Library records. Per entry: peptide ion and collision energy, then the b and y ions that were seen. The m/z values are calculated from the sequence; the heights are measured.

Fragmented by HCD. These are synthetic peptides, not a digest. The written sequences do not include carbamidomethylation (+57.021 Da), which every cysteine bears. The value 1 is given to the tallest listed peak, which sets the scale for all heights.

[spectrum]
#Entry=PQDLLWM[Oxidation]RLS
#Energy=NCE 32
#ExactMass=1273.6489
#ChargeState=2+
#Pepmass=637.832
MZ  rel. int.  Annotation
106.050  0.02  y1
219.134  0.02  y2
226.119  0.80  b2
341.146  1.00  b3
354.679  0.01  y5++
375.235  0.16  y3
411.221  0.02  y6++
454.230  0.49  b4
522.270  0.28  y4
528.768  0.20  b8++
567.314  0.17  b5
585.310  0.09  b9++
589.305  0.02  y9++
708.350  0.76  y5
753.393  0.03  b6
821.434  0.48  y6
900.428  0.01  b7
934.518  0.30  y7
1049.545  0.74  y8
1056.530  0.01  b8
1177.603  0.25  y9

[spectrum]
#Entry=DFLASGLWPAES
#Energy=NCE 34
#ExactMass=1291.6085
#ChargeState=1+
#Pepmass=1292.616
MZ  rel. int.  Annotation
235.092  0.04  y2
263.103  0.22  b2
306.130  0.04  y3
376.187  0.37  b3
403.182  1.00  y4
447.224  0.24  b4
534.256  0.09  b5
589.262  0.57  y5
591.277  0.53  b6
704.361  0.44  b7
890.441  0.35  b8
987.493  0.06  b9

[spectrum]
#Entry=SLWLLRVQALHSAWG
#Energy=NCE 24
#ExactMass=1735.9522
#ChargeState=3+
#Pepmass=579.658
MZ  rel. int.  Annotation
201.123  0.20  b2
262.119  0.06  y2
387.203  0.11  b3
500.287  0.08  b4
562.802  0.08  y10++
619.344  0.26  y11++
675.886  0.47  y12++
738.428  0.11  b13++
741.368  0.07  y7
768.925  1.00  y13++

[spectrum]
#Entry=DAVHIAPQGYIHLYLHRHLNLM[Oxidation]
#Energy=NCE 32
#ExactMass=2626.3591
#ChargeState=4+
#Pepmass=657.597
MZ  rel. int.  Annotation
166.053  0.85  y1
187.071  0.29  b2
279.137  0.38  y2
286.140  0.06  b3
393.180  0.06  y3
423.199  0.71  b4
445.230  0.06  b9++
488.263  0.09  y11+++
506.264  0.06  y4
536.283  0.36  b5
599.319  0.08  y14+++
607.320  1.00  b6
643.323  0.07  y5
663.361  0.23  y10++
674.356  0.42  y16+++
704.373  0.08  b7
708.041  0.15  b18+++
708.375  0.16  b13++
731.890  0.42  y11++
781.416  0.14  y19+++
783.750  0.34  b20+++
788.432  0.33  y12++
821.445  0.08  b21+++
889.453  0.26  b9
898.475  0.45  y14++
1011.031  0.09  y16++
1046.549  0.09  y17++
1212.631  0.08  y9

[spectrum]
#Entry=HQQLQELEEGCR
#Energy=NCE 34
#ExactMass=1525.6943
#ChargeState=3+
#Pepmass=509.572
MZ  rel. int.  Annotation
175.119  0.83  y1
254.137  0.07  b4++
266.125  0.36  b2
382.688  0.18  b6++
392.171  0.61  y3
394.183  0.61  b3
507.267  0.66  b4
521.214  0.75  y4
635.326  0.38  b5
650.256  1.00  y5
763.340  0.43  y6
764.369  0.93  b6
892.383  0.31  y7